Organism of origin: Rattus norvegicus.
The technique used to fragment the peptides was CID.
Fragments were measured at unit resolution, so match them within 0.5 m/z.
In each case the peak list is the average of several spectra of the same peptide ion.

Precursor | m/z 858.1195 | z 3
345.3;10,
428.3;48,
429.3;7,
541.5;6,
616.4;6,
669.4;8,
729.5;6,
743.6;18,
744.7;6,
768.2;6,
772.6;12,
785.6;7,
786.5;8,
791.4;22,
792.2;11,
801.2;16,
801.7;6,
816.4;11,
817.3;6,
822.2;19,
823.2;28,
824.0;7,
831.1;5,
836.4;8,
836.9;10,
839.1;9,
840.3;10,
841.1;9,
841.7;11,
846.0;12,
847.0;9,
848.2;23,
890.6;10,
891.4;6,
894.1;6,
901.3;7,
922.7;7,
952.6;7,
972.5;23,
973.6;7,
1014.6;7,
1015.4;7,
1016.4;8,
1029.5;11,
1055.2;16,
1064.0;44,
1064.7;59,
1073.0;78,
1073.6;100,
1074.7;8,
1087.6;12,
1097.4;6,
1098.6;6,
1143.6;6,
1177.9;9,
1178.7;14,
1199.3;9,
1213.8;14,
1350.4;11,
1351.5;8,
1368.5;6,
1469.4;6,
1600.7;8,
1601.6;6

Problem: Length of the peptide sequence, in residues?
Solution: 24 residues.

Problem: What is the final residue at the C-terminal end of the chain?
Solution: Lysine, written K.

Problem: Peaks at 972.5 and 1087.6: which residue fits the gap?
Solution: Subtraction gives 115.1, which matches the residue mass of aspartate (D) (115.0).

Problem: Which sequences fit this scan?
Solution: RAIQTVFGVDPDMIQDGSTIPIAK (prob. 99%)

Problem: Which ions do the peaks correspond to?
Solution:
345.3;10 unassigned,
428.3;48 y4,
429.3;7 y4 iso1,
541.5;6 y5,
616.4;6 unassigned,
669.4;8 b6,
729.5;6 y7,
743.6;18 y14²⁺,
744.7;6 unassigned,
768.2;6 unassigned,
772.6;12 b14²⁺,
785.6;7 unassigned,
786.5;8 y8,
791.4;22 unassigned,
792.2;11 unassigned,
801.2;16 y15²⁺,
801.7;6 unassigned,
816.4;11 b7,
817.3;6 b7 iso1,
822.2;19 unassigned,
823.2;28 unassigned,
824.0;7 unassigned,
831.1;5 unassigned,
836.4;8 unassigned,
836.9;10 b15²⁺,
839.1;9 unassigned,
840.3;10 unassigned,
841.1;9 unassigned,
841.7;11 unassigned,
846.0;12 unassigned,
847.0;9 unassigned,
848.2;23 unassigned,
890.6;10 unassigned,
891.4;6 unassigned,
894.1;6 b16²⁺,
901.3;7 unassigned,
922.7;7 b17²⁺,
952.6;7 y18²⁺,
972.5;23 b9,
973.6;7 b9 iso1,
1014.6;7 unassigned,
1015.4;7 unassigned,
1016.4;8 b19²⁺,
1029.5;11 y10,
1055.2;16 unassigned,
1064.0;44 b20-H2O²⁺,
1064.7;59 unassigned,
1073.0;78 b20²⁺,
1073.6;100 unassigned,
1074.7;8 unassigned,
1087.6;12 b10,
1097.4;6 unassigned,
1098.6;6 unassigned,
1143.6;6 unassigned,
1177.9;9 b22²⁺,
1178.7;14 unassigned,
1199.3;9 unassigned,
1213.8;14 b23²⁺,
1350.4;11 unassigned,
1351.5;8 unassigned,
1368.5;6 unassigned,
1469.4;6 unassigned,
1600.7;8 y15,
1601.6;6 y15 iso1

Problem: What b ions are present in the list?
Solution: b6, b7, b9, b10, b14, b15, b16, b17, b19, b20, b22 and b23.

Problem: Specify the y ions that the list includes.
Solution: y4, y5, y7, y8, y10, y14, y15 and y18.

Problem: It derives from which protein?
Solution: Beta-Ala-His dipeptidase (Cndp1, Q66HG3), residues 407 to 430.